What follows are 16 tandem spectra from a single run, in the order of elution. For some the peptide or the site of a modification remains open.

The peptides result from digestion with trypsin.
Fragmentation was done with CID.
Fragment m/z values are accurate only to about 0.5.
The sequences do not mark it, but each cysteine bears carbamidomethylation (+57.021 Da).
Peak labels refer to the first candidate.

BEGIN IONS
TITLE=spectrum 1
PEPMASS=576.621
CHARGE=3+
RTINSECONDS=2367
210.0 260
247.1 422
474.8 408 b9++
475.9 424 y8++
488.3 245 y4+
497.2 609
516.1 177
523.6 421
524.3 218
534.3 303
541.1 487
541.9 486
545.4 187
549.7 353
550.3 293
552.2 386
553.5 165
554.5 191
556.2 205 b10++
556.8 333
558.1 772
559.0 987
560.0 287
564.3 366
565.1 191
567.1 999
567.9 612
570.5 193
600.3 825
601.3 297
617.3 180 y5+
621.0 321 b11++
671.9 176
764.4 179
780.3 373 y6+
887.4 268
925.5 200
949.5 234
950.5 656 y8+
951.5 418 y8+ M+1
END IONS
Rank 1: FHPHGDSAVYETLVR, probability 90%

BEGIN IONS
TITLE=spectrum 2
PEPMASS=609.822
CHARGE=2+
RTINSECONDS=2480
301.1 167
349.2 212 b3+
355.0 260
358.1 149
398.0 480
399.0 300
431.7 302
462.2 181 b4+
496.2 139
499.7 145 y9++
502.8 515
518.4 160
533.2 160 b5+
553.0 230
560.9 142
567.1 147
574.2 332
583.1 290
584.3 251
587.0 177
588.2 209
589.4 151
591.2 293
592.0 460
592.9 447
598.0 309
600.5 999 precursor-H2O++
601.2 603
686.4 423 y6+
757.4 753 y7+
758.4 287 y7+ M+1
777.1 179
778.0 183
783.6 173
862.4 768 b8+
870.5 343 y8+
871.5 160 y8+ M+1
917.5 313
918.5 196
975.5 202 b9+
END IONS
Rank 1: YGQIAAEELPK, probability 99%

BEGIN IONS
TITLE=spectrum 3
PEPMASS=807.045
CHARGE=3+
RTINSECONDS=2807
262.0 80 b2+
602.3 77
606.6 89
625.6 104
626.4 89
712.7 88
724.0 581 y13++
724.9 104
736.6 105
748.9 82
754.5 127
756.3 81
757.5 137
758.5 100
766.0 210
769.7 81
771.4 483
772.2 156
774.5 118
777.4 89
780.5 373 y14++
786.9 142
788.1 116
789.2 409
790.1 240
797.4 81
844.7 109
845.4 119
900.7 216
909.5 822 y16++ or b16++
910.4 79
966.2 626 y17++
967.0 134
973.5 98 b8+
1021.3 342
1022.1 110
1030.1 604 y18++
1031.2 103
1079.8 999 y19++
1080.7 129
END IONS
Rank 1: TCVQIEEIPEDNTAGCDAIRK, probability 90%

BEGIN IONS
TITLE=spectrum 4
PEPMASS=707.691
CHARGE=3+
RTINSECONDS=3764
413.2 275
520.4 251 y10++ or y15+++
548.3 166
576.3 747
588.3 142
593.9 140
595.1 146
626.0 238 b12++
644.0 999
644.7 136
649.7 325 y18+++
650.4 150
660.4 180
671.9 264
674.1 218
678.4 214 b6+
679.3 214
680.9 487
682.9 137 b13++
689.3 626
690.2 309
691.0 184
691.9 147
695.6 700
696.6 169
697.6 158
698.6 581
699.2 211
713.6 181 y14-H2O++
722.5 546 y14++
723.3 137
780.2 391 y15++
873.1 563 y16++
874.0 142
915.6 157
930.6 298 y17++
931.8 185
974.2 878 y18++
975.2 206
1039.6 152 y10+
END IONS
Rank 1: SSSDWDPHGLPANITVPLSK, probability 99%

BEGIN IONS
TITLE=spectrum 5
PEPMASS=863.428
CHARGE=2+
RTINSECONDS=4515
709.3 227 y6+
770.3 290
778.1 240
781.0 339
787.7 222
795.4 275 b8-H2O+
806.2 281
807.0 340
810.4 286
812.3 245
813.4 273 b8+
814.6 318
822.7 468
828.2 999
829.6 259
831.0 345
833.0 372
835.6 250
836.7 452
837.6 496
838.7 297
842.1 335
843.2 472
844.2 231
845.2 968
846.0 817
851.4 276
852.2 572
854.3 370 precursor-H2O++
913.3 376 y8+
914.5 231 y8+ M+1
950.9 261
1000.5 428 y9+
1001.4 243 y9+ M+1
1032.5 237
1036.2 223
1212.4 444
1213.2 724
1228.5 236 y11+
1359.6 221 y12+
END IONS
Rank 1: GPIVMDLSGFTEQGFK, probability 90%

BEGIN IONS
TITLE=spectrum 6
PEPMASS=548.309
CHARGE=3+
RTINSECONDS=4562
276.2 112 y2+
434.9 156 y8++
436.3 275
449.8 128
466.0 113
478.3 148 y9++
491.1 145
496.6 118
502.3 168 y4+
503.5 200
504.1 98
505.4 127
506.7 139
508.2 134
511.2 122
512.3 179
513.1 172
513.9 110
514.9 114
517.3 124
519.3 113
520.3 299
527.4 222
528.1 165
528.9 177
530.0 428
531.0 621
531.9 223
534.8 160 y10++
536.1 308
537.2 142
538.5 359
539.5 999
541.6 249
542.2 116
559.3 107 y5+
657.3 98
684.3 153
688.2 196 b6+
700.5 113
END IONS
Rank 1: YQGPEISPLVGILTR, probability 85%; else other, probability 15%

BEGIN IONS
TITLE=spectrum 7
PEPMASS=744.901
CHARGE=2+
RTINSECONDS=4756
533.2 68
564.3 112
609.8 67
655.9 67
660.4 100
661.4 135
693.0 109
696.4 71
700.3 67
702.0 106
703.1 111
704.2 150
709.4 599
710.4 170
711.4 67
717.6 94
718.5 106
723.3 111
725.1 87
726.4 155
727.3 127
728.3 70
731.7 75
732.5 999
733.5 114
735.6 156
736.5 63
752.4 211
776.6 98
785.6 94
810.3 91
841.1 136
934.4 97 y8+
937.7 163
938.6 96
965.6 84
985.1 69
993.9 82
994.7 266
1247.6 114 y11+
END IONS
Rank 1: LQALEMLESLDVK, probability 60%; else other, probability 40%

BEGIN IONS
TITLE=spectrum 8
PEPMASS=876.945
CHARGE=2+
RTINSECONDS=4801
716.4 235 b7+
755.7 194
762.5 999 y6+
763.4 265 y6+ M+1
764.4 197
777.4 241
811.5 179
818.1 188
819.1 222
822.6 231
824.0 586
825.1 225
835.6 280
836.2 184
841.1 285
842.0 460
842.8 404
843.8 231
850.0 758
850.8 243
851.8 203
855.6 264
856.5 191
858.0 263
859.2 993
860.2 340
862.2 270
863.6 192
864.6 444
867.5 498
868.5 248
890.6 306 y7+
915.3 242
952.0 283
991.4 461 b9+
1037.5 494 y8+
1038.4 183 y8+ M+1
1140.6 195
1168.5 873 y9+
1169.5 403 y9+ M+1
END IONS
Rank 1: EVLSGVMFQPFEELK, probability 90%

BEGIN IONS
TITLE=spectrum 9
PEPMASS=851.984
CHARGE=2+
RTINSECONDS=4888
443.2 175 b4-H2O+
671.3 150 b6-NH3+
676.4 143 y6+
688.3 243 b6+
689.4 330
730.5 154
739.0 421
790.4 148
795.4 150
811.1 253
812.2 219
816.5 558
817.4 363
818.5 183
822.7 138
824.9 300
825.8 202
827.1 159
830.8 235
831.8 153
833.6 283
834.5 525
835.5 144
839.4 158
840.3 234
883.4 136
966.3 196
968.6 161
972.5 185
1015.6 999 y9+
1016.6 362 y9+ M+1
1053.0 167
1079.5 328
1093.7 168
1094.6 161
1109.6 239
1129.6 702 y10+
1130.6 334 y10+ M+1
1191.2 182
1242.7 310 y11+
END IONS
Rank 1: ELAFLNPELTITLTK, probability 90%

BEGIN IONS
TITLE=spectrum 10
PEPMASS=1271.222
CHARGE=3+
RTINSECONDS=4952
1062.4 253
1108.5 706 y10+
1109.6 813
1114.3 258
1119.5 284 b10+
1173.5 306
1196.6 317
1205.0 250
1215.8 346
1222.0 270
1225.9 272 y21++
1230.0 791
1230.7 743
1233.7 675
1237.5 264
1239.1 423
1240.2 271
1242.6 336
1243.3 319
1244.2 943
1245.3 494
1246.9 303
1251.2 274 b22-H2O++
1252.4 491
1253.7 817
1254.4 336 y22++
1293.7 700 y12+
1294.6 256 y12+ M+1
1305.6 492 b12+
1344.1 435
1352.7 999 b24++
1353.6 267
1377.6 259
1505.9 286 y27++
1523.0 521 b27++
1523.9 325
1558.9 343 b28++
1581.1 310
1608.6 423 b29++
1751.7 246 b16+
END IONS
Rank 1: RNEVTSDGLFSVGEMECMGCCVNAPMIAVADYTK, probability 90%

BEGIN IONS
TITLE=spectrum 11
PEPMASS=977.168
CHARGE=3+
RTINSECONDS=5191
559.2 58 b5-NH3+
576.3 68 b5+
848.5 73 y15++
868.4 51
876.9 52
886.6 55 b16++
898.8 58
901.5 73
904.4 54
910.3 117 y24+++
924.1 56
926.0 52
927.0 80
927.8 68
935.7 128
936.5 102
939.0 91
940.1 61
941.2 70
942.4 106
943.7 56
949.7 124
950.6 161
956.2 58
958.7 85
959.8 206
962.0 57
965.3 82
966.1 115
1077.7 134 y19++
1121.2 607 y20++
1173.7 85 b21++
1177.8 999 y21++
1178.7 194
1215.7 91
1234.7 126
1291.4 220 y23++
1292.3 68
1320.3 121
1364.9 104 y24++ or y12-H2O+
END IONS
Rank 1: SNFNILSDDEVELAHSGQYLLNLPIK, probability 90%

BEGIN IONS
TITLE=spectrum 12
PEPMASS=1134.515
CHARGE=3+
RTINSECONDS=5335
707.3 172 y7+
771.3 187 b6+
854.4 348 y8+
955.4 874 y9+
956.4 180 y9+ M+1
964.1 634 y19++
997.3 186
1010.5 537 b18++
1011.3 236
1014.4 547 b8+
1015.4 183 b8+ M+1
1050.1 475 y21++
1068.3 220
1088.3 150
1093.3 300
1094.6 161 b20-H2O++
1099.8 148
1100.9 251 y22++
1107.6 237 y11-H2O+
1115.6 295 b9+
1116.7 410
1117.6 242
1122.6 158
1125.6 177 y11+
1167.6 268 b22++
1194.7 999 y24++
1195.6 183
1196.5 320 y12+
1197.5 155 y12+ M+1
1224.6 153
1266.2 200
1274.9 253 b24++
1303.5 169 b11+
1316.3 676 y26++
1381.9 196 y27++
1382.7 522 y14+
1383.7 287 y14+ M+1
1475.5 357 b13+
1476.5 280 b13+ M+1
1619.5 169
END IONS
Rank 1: WENPLMGWTSTGDPYANVGEAGLTFDSAESAK, probability 90%

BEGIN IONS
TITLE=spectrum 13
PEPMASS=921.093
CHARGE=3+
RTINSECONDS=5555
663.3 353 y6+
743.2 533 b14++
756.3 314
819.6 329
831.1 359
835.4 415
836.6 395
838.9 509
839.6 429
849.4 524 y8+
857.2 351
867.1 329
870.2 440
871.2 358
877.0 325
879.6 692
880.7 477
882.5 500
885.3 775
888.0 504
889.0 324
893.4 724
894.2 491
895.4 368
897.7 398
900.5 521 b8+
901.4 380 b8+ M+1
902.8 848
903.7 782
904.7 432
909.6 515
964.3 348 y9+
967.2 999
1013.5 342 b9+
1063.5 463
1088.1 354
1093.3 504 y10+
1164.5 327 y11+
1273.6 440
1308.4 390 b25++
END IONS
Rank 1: DEQSQAQILSAALEIAEDDAQDADSK, probability 90%

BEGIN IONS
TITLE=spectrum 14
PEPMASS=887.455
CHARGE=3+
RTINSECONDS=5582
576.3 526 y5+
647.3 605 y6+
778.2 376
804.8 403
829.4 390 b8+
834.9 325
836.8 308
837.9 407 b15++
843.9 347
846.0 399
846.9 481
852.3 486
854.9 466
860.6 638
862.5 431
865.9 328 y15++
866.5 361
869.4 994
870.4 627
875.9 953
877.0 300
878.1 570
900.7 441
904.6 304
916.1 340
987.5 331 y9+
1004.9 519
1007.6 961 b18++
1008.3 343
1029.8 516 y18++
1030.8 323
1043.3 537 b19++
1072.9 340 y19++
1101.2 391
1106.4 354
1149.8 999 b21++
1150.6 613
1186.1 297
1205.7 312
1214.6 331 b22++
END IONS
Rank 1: IVMDGSPETPLEYIQVQIANVESK, probability 90%

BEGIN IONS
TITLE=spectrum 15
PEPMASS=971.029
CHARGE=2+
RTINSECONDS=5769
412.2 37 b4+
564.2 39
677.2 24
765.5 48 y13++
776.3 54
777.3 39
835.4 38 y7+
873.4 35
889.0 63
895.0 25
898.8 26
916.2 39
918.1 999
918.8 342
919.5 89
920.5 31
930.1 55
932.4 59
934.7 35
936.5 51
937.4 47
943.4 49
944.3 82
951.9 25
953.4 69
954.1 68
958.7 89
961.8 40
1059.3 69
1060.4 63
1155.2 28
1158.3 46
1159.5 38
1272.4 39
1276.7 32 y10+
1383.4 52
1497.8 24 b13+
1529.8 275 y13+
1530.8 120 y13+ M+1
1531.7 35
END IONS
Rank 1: VQALPGVFFFYDLSPIK, probability 90%

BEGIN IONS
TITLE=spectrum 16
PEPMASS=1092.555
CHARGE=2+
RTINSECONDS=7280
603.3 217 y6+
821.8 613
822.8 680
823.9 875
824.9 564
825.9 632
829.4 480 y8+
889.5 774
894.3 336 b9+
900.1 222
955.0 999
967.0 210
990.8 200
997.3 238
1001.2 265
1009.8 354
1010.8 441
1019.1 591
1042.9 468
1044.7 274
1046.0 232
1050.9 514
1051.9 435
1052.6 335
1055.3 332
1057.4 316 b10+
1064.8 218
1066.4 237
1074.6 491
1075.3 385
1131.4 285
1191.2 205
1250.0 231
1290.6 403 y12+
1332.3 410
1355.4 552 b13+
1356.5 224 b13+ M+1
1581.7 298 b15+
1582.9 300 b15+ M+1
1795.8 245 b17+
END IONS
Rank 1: DVVGDTSGYYQGILLTLIGAE, probability 90%